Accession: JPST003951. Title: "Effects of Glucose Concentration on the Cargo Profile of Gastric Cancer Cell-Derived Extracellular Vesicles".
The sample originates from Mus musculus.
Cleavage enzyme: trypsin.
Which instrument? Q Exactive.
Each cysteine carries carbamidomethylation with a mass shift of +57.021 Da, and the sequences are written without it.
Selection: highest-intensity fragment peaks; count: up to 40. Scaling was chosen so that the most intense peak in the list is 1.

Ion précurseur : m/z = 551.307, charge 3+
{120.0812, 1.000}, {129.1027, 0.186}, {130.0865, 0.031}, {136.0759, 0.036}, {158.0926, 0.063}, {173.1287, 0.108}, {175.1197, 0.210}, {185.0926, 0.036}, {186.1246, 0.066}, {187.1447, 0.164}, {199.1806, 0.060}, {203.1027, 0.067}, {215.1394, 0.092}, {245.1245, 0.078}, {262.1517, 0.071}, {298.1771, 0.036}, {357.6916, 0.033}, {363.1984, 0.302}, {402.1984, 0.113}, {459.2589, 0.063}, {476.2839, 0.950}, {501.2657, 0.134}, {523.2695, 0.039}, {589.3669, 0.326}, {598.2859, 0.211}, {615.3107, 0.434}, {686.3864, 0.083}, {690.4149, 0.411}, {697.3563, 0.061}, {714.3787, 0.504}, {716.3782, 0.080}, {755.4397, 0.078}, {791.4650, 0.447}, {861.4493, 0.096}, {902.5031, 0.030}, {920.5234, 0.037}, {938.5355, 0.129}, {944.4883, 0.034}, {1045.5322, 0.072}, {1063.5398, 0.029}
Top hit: KGTDVNVFTTILTSR (0.99)
Intensity explained: 91% | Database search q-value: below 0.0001 | Source protein: Annexin A1 (Anxa1, P10107) | Position in protein: 214-228 | Taxon: Mus musculus | Measured neutral mass: 1650.899 Da | Residues whose order the peaks leave open: K1-G2, T3-D4
Annotated peaks:
immonium F	120.0812
y1-NH3	158.0926
y1	175.1197
int TT-H2O	185.0926
b2	186.1246
int TI-CO	187.1447
int TT	203.1027
int TI	215.1394
y2-NH3	245.1245
y2	262.1517
b7++	357.6916
y3	363.1984
b4	402.1984
y4-NH3	459.2589
y4	476.2839
b5	501.2657
b10-H2O++	523.2695
y5	589.3669
b6-NH3	598.2859
b6	615.3107
a7	686.3864
y6	690.4149
b7-NH3	697.3563
b7	714.3787
y7	791.4650
b8	861.4493
y8-H2O	920.5234
y8	938.5355
b9-H2O	944.4883
b10-H2O	1045.5322
b10	1063.5398